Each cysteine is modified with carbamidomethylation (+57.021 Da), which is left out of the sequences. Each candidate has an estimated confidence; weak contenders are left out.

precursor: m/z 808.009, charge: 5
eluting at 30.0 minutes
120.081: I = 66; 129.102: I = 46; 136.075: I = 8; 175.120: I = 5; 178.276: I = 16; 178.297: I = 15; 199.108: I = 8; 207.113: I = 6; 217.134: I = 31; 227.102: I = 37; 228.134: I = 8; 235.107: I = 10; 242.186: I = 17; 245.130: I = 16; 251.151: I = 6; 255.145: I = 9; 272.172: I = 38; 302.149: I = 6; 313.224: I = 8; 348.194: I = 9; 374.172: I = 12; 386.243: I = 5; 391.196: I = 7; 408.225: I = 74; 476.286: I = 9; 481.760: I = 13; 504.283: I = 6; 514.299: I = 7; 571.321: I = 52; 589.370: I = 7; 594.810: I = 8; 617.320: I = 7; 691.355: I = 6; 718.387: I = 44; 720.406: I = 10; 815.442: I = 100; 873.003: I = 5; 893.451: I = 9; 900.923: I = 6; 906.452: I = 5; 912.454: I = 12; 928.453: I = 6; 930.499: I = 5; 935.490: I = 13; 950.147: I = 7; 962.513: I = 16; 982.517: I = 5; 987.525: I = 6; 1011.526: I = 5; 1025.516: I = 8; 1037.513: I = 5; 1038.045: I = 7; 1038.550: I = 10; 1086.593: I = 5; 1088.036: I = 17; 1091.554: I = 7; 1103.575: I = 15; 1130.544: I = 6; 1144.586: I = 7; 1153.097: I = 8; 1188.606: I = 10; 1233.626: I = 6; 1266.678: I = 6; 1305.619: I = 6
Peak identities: 175.120 = y_1 +R | 272.172 = y_2 +P | 514.299 = y_4 +LE | 571.321 = y_5 +G | 718.387 = y_6 +F | 815.442 = y_7 +P | 408.225 = y_7^2 | 962.513 = y_8 +F | 481.760 = y_8^2 | 1091.554 = y_9 +E | 1188.606 = y_10 +P | 594.810 = y_10^2 | 242.186 = b_2 +LK | 313.224 = b_3 +A | 476.286 = b_4 +Y | 589.370 = b_5 +L | 720.406 = b_6 +M | 935.490 = b_8 +SQ | 1088.036 = b_19^2 | 912.454 = b_24^3 | 950.147 = b_25^3 +L | 1025.516 = b_27^3 +PE | 255.145 = y_2-NH3 | 906.452 = b_16-H2O^2 | 199.108 = internal TP | 207.113 = internal AY-CO | 227.102 = internal PE | 235.107 = internal AY | 245.130 = internal LM | 302.149 = internal PFG | 348.194 = internal AYL | 374.172 = internal PEF | 120.081 = Imm-F | 136.075 = Imm-Y
Possible identities:
#1 LKAYLMSQPLAYHTPDCGKQGFIDLPEFPFGLEPR (prob. 0.98)
Molecular formula: C187H279N45O51S2
Explained intensity: 70%
Bond coverage: 17 of 34
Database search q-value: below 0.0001
Taxon: Mus musculus
Precursor neutral mass: 4035.009 Da

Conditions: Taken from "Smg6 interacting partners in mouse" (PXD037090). The sample was obtained from Mus musculus. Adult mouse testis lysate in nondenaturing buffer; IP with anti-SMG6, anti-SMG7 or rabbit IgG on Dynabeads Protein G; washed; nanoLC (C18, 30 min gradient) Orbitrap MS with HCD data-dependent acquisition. Sample conditions: material: chromatoid body from testis; genotype: Smg6 germ-cell conditional knockout (Ngn3-Cre); extract: DDX4 immunoprecipitation (chromatoid body isolation). Digestion protease: trypsin. Data were collected with HCD fragmentation on LTQ Orbitrap Elite.